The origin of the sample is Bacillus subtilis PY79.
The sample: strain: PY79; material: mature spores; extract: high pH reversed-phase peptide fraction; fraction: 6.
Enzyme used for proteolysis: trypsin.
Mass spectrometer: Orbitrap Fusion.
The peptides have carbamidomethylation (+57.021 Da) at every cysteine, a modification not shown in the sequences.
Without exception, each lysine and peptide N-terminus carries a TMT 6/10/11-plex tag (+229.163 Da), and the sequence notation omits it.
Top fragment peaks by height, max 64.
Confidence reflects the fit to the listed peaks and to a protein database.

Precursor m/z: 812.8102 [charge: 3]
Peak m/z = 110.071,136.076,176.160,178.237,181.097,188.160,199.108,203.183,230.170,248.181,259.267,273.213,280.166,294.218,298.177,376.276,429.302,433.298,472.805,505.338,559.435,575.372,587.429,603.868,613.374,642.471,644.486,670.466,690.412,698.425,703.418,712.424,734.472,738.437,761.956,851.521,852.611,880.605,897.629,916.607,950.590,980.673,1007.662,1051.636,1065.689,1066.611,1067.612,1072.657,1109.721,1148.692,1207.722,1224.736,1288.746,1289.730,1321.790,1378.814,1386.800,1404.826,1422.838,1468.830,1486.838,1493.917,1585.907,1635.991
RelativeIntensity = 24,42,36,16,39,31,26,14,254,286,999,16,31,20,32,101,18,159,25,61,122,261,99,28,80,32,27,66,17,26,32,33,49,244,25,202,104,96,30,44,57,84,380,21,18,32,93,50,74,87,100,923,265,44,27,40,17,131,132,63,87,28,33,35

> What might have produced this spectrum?
KM[+15.9949]PLQTDPTVLYAAGK
Probability: 99%

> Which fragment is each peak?
136.08: immonium Y | 230.17: cleaved tag | 280.17: PTV-H2O internal | 294.22: b1++ | 298.18: PTV internal | 376.28: y1 | 433.30: y2 | 472.81: b4++ | 559.44: a1 | 575.37: y4 | 587.43: b1 | 670.47: b2-CH4SO | 734.47: b2 | 738.44: y5 | 851.52: y6 | 880.61: b4-CH4SO | 950.59: y7 | 1051.64: y8 | 1072.66: b5 | 1148.69: y9 | 1224.74: b7-CH4SO | 1288.75: b7 | 1321.79: b8-CH4SO | 1422.84: b9-CH4SO | 1468.83: b9-H2O | 1486.84: b9 | 1585.91: b10